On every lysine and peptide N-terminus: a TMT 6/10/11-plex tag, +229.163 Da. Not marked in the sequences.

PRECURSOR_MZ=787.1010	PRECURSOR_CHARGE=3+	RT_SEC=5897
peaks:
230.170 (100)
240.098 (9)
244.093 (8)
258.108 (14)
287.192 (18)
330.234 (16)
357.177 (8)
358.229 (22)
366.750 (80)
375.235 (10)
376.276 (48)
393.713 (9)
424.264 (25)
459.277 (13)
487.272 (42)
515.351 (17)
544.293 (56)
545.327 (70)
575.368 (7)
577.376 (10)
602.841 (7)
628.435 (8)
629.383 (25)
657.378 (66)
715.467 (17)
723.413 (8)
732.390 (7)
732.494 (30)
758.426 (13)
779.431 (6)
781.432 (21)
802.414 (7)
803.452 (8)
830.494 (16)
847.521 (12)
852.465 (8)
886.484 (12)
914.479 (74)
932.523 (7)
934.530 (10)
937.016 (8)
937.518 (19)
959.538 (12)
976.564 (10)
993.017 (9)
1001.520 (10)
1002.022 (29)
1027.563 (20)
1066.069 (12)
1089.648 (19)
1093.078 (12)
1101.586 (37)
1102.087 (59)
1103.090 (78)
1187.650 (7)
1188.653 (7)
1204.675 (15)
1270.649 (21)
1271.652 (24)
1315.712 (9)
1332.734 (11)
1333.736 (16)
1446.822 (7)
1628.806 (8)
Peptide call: GAEGLEQIQDLEDSLRK
ID confidence: 0.99
Mods: only the fixed ones
Precursor mass error: +0.6 ppm
Backbone bonds with an ion: 13 of 16
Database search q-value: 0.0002
Source protein: Titin (sls, Q9I7U4)
Position in protein: 2999-3015
Observed mass: 2358.281 Da
Order taken from the database: E6-Q7, S14-R16
What each peak is: 376.276 [y1], 732.494 [y4], 366.750 [y4++], 847.521 [y5], 424.264 [y5++], 976.564 [y6], 1089.648 [y7], 545.327 [y7++], 1204.675 [y8], 602.841 [y8++], 1332.734 [y9], 723.413 [y10++], 937.016 [y14++], 287.192 [b1], 358.229 [b2], 487.272 [b3], 544.293 [b4], 657.378 [b5], 914.479 [b7], 1027.563 [b8], 1270.649 [b10], 515.351 [y2-NH3], 628.435 [y3-NH3], 715.467 [y4-NH3], 830.494 [y5-NH3], 959.538 [y6-NH3], 1187.650 [y8-NH3], 1315.712 [y9-NH3], 993.017 [y15-NH3++], 330.234 [a2], 459.277 [a3], 629.383 [a5], 886.484 [a7], 781.432 [precursor-NH3+++], 240.098 [int EQ-H2O], 244.093 [int QD], 258.108 [int EQ], 357.177 [int IQD], 230.170 [cleaved tag], 1188.653 [y8-NH3 M+1], 1271.652 [b10 M+1], 1333.736 [y9 M+1]

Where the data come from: Organism of origin: Drosophila melanogaster. Conditions of this sample: run type: fraction series; strain: w1118; material: thorax (skeletal muscle), male; mixed conditions: age 1 week and 8 weeks; fraction: 9. Protein digestion was performed with trypsin. Acquisition: HCD on Orbitrap Fusion.